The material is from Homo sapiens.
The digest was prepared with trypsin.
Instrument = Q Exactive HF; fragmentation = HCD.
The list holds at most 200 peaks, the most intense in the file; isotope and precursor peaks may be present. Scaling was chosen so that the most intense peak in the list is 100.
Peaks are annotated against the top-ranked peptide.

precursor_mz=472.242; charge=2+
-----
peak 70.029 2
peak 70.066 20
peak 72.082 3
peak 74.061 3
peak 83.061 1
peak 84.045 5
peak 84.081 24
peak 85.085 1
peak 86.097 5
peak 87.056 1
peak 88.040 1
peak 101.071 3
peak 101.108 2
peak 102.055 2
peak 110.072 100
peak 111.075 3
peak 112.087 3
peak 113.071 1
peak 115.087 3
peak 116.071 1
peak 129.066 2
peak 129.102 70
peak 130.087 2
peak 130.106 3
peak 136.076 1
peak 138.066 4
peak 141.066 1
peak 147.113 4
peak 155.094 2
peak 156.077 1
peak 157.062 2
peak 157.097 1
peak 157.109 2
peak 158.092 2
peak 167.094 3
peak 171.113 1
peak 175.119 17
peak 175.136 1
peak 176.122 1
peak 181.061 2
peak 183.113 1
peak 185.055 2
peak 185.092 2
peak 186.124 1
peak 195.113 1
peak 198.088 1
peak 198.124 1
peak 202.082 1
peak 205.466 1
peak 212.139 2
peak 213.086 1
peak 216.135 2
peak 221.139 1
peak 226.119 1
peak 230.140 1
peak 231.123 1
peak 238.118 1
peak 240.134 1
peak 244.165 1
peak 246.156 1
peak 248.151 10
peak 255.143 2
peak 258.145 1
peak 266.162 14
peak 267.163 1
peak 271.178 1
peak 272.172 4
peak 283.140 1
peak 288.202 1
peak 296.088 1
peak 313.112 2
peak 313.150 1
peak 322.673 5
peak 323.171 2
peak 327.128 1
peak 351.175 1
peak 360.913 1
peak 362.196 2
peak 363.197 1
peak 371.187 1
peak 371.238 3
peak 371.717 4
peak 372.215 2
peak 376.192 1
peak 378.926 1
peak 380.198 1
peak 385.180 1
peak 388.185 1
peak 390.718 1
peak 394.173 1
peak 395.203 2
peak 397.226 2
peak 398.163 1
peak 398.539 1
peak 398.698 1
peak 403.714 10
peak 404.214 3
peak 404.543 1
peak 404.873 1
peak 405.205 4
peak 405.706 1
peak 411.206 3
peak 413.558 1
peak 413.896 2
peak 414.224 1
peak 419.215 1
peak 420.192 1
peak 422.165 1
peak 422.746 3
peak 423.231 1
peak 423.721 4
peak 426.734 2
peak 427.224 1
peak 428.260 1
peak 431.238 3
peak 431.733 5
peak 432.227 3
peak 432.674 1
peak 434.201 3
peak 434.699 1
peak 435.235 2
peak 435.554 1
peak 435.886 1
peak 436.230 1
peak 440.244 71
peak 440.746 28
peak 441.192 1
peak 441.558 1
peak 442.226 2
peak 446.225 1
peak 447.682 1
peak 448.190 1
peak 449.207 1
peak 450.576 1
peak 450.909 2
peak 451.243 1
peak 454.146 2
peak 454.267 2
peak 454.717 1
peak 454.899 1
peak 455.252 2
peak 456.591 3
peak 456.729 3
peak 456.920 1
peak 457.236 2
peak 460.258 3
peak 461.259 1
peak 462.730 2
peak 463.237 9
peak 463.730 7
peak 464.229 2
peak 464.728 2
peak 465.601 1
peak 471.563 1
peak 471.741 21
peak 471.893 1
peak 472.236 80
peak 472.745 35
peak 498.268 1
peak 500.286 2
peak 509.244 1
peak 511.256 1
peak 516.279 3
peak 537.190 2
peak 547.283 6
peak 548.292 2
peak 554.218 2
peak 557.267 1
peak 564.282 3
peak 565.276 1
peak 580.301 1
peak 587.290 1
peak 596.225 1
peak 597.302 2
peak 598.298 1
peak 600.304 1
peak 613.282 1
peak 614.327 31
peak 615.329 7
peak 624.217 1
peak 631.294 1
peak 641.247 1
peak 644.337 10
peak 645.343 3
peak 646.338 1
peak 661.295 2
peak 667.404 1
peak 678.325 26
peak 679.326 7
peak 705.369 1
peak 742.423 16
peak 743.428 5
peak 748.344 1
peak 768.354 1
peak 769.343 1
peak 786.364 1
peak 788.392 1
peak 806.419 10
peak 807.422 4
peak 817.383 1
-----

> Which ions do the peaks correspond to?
{"84.045": "imm. E-H2O", "84.081": "imm. K-NH3", "85.085": "imm. K-NH3 13C", "86.097": "imm. L/I", "87.056": "imm. N", "101.108": "imm. K", "102.055": "imm. E", "110.072": "imm. H", "111.075": "imm. H 13C", "112.087": "imm. R-NH3", "157.109": "y1-H2O", "158.092": "y1-NH3", "175.119": "y1", "176.122": "y1 13C", "248.151": "b2-H2O", "266.162": "b2", "267.163": "b2 13C", "271.178": "y2-NH3", "288.202": "y2", "362.196": "b3-H2O", "371.238": "y3-CH4SO", "371.717": "y6-CH4SO++", "372.215": "y6-CH4SO++ 13C", "395.203": "y6-NH3++", "403.714": "y6++", "404.214": "y6++ 13C", "435.235": "y3", "440.244": "p-CH4SO++", "440.746": "p-CH4SO++ 13C", "463.237": "p-H2O++", "463.730": "p-NH3++", "464.229": "p-NH3++ 13C", "464.728": "p-NH3++ 13C2", "500.286": "y4-CH4SO", "509.244": "b4", "564.282": "y4", "614.327": "y5-CH4SO", "615.329": "y5-CH4SO 13C", "661.295": "y5-NH3", "678.325": "y5", "679.326": "y5 13C", "705.369": "b6-CH4SO", "742.423": "y6-CH4SO", "743.428": "y6-CH4SO 13C", "806.419": "y6", "807.422": "y6 13C"}

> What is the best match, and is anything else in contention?
HKNEM[Oxidation]LR
Reliability: 0.99